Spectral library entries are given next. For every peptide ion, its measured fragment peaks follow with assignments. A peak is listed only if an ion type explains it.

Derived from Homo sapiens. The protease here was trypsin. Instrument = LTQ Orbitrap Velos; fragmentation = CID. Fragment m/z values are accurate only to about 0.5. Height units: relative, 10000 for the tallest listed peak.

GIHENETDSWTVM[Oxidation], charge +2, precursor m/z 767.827
366.2[1345] [y3]
552.4[907] [y4]
621.2[806] [y5-H2O]
680.2[2116] [b6]
739.5[3020] [y12²⁺]
759.2[10000] [prec-H2O²⁺]
878.5[1013] [b8-H2O]
896.4[2158] [b8]
965.3[1030] [b9-H2O]
983.5[2099] [b9]
1151.5[852] [b10-H2O]
1169.5[3994] [b10]
1170.5[2041] [b10+i]
1252.7[1833] [b11-H2O]
1270.6[4334] [b11]
1271.6[2232] [b11+i]
1351.7[2044] [b12-H2O]
1352.8[1100] [b12-H2O+i]
1369.6[4779] [b12]
Probability: 99%

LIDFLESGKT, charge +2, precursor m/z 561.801
199.3[1155] [a2]
227.2[1884] [b2]
342.2[853] [b3]
392.1[1182] [y4]
461.2[719] [a4]
489.4[1647] [b4]
490.3[623] [b4+i]
521.4[2705] [y5]
553.1[10000] [prec-H2O²⁺]
574.4[622] [a5]
602.4[1324] [b5]
634.4[979] [y6]
635.4[430] [y6+i]
731.4[2405] [b6]
732.5[539] [b6+i]
781.6[963] [y7]
878.5[679] [y8-H2O]
896.5[7666] [y8]
897.6[2157] [y8+i]
1003.6[1783] [b9]
1004.6[861] [b9+i]
Probability: 99%

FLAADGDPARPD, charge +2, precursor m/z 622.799
231.0[3708] [y2]
233.2[2737] [a2]
261.0[2340] [b2]
332.1[2871] [b3]
403.1[1517] [b4]
492.7[1658] [y10²⁺]
518.2[2325] [b5]
519.4[675] [b5+i]
555.3[8853] [y5]
614.0[6362] [prec-H2O²⁺]
670.3[1324] [y6]
690.3[5161] [b7]
691.3[1348] [b7+i]
727.5[5767] [y7]
728.4[2556] [y7+i]
840.5[563] [b9-H2O]
842.4[6582] [y8]
843.4[2795] [y8+i]
858.3[1080] [b9]
913.5[3962] [y9]
914.5[1455] [y9+i]
984.5[8335] [y10]
1014.6[10000] [b10]
1015.7[3008] [b10+i]
Probability: 99%

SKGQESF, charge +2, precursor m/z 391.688
120.0[2134] [immonium F]
166.0[5007] [y1]
216.1[3379] [b2]
253.0[3566] [y2]
364.3[2476] [y3-H2O]
401.2[2292] [b4]
402.2[489] [b4+i]
493.2[303] [y4-NH3]
513.3[751] [b5-NH3]
530.3[5206] [b5]
531.3[739] [b5+i]
550.3[520] [y5-NH3]
567.3[5000] [y5]
568.3[1517] [y5+i]
599.3[1057] [b6-H2O]
600.4[1490] [b6-NH3]
617.3[10000] [b6]
618.3[2015] [b6+i]
Probability: 98%